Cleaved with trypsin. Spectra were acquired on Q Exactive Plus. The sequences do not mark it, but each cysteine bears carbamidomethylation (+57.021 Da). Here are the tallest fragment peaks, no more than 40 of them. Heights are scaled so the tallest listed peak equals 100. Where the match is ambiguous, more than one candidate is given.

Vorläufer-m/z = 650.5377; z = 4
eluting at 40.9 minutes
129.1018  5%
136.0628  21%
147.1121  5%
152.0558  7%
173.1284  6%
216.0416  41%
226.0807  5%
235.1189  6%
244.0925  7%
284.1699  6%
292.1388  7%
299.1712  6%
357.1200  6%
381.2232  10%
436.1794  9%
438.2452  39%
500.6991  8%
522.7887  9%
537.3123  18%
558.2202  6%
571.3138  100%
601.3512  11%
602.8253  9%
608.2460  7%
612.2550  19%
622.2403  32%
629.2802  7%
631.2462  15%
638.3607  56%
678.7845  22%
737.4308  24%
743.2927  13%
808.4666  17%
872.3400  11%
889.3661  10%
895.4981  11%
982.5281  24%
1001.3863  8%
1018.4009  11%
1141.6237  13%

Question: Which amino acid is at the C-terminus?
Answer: Lysine, symbol K.

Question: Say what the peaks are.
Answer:
129.1018 → y1-H2O
147.1121 → y1
216.0416 → immonium Y(ph)
226.0807 → int. EN-H2O
235.1189 → int. PH
244.0925 → int. EN
284.1699 → y2
292.1388 → int. GPH
299.1712 → y9+++
357.1200 → int. LY[Phospho]
381.2232 → y3
436.1794 → b7-H2O++
438.2452 → y4
500.6991 → b8-H2O++
537.3123 → y5
558.2202 → b9-NH3++
612.2550 → b5-NH3
622.2403 → b10-H2O++
629.2802 → b5
631.2462 → b10++
638.3607 → y6
678.7845 → b11-H2O++
737.4308 → y7
743.2927 → b6-NH3
808.4666 → y8
872.3400 → b7-NH3
889.3661 → b7
895.4981 → y9
982.5281 → y10
1001.3863 → b8-NH3
1018.4009 → b8

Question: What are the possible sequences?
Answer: QSRPCMEENELY[Phospho]SSAVTVGPHK
Estimated confidence: 0.85
Could also be: QSRPCMEENELYS[Phospho]SAVTVGPHK [0.15]
Same sequence; the site is what is uncertain.

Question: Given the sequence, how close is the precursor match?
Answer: Calc. m/z 650.5384, error -1.0 ppm.

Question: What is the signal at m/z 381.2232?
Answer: That peak, m/z 381.2232, is y3: the last 3 residues (PHK), charge 1+.

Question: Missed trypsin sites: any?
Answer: None.